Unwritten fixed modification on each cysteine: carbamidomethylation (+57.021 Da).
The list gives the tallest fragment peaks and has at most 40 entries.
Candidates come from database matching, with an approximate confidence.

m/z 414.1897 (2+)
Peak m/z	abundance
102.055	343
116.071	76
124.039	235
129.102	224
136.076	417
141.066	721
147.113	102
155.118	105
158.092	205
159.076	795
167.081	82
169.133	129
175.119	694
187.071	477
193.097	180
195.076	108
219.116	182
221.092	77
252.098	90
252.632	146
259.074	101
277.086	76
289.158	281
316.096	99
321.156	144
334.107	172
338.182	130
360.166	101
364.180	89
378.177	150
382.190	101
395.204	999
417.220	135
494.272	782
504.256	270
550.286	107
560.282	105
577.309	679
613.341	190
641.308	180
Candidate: GEM[+15.9949]VGYR
How sure: 0.99
Other candidates: none in contention
Mods: oxidation on M3; Formula: C34H54N10O12S; Calculated mass: 826.3643 Da; Mass error: +0.6 ppm; Matched intensity: 69%; Bonds covered: 5 of 6; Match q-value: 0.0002; Source protein: Band 7 protein (SEA0026, Q54705); Location: 74-80; Organism: Synechococcus elongatus; Stretches of unproven order: G1-E2
Labelled peaks: 102.055: E immonium, 136.076: Y immonium, 158.092: y1-NH3, 159.076: a2, 175.119: y1, 187.071: b2, 193.097: int GY-CO, 221.092: int GY, 259.074: int EM[+15.9949]-H2O, 277.086: int EM[+15.9949], 289.158: y5-CH4SO++, 316.096: b3-H2O, 321.156: y5++, 334.107: b3, 338.182: y2, 378.177: y3-NH3, 382.190: prec-CH4SO++, 395.204: y3, 494.272: y4, 577.309: y5-CH4SO, 641.308: y5

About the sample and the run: The origin of the sample is Synechococcus elongatus PCC 7942 = FACHB-805. Experimental condition: strain: PCC 7942; material: isolated thylakoid membranes; genotype: wild type; medium: BG11; treatment: growth light (40 µmol photons m-2 s-1); time: 14 days. Proteins were digested with trypsin. Spectra from Q Exactive.